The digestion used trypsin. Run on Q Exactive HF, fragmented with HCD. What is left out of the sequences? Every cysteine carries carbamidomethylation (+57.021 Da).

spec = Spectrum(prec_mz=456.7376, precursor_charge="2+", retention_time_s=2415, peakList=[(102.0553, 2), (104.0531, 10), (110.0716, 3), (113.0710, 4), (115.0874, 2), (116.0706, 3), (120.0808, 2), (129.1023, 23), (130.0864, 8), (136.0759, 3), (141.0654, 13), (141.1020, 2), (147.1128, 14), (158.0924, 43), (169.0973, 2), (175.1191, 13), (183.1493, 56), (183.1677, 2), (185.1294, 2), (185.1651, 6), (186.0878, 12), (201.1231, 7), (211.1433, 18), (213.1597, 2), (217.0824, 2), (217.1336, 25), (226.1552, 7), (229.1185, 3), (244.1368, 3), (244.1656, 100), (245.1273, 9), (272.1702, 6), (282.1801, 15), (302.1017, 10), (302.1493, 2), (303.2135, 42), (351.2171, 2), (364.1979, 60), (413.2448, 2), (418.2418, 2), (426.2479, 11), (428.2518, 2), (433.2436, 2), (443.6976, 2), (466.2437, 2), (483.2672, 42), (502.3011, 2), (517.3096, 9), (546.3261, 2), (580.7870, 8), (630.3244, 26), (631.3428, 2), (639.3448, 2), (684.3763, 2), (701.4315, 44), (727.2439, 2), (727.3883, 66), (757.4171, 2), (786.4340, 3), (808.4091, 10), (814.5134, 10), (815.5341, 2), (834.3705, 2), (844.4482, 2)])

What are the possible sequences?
{"NAPFGPGPR": "almost certain"}

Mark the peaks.
* 120.0808 = imm F
* 158.0924 = a2+
* 175.1191 = y1+
* 186.0878 = b2+
* 272.1702 = y2+
* 302.1493 = PFG internal
* 364.1979 = y7++
* 426.2479 = y4+
* 466.2437 = y5-NH3+
* 483.2672 = y5+
* 727.3883 = y7+